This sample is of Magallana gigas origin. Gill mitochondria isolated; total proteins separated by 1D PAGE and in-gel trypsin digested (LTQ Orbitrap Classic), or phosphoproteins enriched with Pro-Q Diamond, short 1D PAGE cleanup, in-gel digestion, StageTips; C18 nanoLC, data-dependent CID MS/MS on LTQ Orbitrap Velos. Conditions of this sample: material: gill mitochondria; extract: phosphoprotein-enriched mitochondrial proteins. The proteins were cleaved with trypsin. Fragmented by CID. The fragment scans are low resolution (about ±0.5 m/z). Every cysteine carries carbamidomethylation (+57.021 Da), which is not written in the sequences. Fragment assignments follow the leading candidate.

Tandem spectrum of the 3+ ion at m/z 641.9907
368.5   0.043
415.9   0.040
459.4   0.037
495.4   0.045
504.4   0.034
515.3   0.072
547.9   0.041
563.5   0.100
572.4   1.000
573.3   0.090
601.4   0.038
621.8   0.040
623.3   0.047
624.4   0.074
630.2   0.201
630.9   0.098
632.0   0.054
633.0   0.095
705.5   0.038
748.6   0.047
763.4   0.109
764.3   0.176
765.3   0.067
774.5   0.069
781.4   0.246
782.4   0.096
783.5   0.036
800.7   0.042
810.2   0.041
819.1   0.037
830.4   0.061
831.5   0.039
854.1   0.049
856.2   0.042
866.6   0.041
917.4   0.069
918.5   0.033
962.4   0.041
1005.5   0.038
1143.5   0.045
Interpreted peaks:
515.3,y4
830.4,y6
415.9,y6(2+)
917.4,y7
459.4,y7(2+)
1143.5,y9
572.4,y9(2+)
621.8,y10(2+)
781.4,b6
504.4,b8(2+)
547.9,b9(2+)
705.5,b11(2+)
819.1,b13(2+)
563.5,y9-H2O(2+)
763.4,b6-H2O
764.3,b6-NH3
765.3,b6-NH3+i
782.4,b6+i
831.5,y6+i
918.5,y7+i
Leading candidate: QYKDFVPESWENLLR
Reliability: strong
PTMs: none
Source protein: OTU domain-containing protein 5-A (CGI_10005205, K1QDW3)
Residues: 403-417
Protein's organism: Magallana gigas